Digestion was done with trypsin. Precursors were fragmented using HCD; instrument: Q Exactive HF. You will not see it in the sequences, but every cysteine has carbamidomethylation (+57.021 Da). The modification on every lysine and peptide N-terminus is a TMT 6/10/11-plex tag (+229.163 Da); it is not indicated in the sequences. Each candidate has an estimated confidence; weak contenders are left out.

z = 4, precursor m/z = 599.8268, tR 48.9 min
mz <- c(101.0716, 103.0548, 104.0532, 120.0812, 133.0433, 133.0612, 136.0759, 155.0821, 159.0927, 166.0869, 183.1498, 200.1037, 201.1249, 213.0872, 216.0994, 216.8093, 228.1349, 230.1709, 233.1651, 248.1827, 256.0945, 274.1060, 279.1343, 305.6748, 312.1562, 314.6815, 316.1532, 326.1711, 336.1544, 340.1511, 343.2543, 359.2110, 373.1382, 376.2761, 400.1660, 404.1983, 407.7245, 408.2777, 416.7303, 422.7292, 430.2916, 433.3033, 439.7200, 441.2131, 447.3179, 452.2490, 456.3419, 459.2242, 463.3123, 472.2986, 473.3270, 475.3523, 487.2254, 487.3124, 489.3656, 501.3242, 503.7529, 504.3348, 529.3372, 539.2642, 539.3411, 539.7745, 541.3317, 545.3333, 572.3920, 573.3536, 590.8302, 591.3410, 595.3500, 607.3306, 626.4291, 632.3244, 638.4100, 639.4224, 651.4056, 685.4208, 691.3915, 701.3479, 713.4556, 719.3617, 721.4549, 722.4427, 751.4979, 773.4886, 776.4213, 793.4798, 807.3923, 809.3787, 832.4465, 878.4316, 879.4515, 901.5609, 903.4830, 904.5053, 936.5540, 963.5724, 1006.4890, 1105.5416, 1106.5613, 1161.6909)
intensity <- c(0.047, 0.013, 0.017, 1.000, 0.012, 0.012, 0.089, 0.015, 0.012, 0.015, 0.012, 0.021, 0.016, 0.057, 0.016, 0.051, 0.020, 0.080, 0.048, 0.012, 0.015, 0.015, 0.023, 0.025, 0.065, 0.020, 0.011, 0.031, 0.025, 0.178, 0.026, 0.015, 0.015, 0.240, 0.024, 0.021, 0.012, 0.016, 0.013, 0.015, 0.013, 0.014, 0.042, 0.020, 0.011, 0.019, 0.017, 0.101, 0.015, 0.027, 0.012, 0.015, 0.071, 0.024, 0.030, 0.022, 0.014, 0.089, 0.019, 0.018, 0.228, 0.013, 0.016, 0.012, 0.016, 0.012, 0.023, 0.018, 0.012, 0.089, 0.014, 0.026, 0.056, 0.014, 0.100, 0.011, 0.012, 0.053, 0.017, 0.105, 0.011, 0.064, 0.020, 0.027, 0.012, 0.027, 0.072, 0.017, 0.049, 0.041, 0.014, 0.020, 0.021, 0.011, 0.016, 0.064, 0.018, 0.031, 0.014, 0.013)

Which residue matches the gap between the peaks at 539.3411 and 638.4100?
The difference is 99.0689, which corresponds to valine (V), residue mass 99.0684.

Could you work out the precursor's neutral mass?
By the relation M = (m/z − 1.00728) × 4, M is 2395.278 Da.

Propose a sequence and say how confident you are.
1. ELCSLASDLSQPDLVYK	secure, 99%

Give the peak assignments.
376.28 -> y1, 539.34 -> y2, 719.36 -> b4, 136.08 -> imm Y, 230.17 -> tag ion, 963.57 -> y6, 638.41 -> y3, 701.35 -> b4-H2O, 832.45 -> b5, 101.07 -> imm Q, 326.17 -> internal PDL, 1105.54 -> b8, 472.30 -> b2, 632.32 -> b3, 903.48 -> b6, 751.50 -> y4, 256.09 -> internal ASD-H2O, 274.11 -> internal ASD, 359.21 -> b1, 133.04 -> imm C(cam), 316.15 -> internal SDL

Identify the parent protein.
Ecm29 proteasome adaptor and scaffold (Ecpas, A0A8I6A123), residues 1107 to 1123; it is shared, with other genes numbering 1.

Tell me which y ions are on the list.
y1, y2, y3, y4 and y6.

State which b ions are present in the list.
b1, b2, b3, b4, b5, b6 and b8.

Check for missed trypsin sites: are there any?
No.